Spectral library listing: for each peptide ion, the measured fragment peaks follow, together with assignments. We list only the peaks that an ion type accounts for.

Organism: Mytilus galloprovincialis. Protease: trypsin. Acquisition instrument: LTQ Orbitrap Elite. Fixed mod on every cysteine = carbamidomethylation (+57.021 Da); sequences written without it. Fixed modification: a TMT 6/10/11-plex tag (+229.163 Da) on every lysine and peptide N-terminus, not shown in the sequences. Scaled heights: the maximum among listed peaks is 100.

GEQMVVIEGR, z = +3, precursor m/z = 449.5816
101.07, 5 = immonium Q
104.05, 22 = immonium M
158.09, 22 = y1-NH3
175.12, 48 = y1
213.16, 9 = internal-VI
215.11, 11 = y2-NH3
230.17, 13 = cleaved tag
232.14, 31 = y2
287.19, 8 = b1
344.16, 5 = y3-NH3
361.18, 21 = y3
416.23, 51 = b2
474.27, 45 = y4
516.30, 32 = a3
544.29, 100 = b3
573.33, 81 = y5
647.34, 24 = a4
672.40, 14 = y6
675.33, 44 = b4
746.41, 5 = a5
774.40, 19 = b5
Chance of being right: 0.99

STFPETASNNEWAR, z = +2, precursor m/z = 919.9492
120.08, 8 = immonium F
158.09, 11 = y1-NH3
175.12, 51 = y1
229.13, 11 = y2-NH3
230.17, 100 = cleaved tag
246.16, 13 = y2
289.21, 31 = a1
310.14, 13 = internal-PET-H2O
317.20, 50 = b1
328.15, 20 = internal-PET
390.25, 39 = a2
400.24, 16 = b2-H2O
418.25, 62 = b2
432.23, 25 = y3
486.22, 10 = internal-PETAS
537.32, 52 = a3
561.28, 11 = y4
565.32, 68 = b3
675.32, 8 = y5
789.36, 8 = y6
791.41, 26 = b5
876.39, 10 = y7
892.46, 14 = b6
947.43, 16 = y8
963.49, 13 = b7
1048.48, 28 = y9
1177.51, 11 = y10
1256.56, 10 = y11-H2O
1257.54, 15 = y11-NH3
1274.58, 100 = y11
1421.63, 13 = y12
1522.68, 11 = y13
Chance of being right: 0.99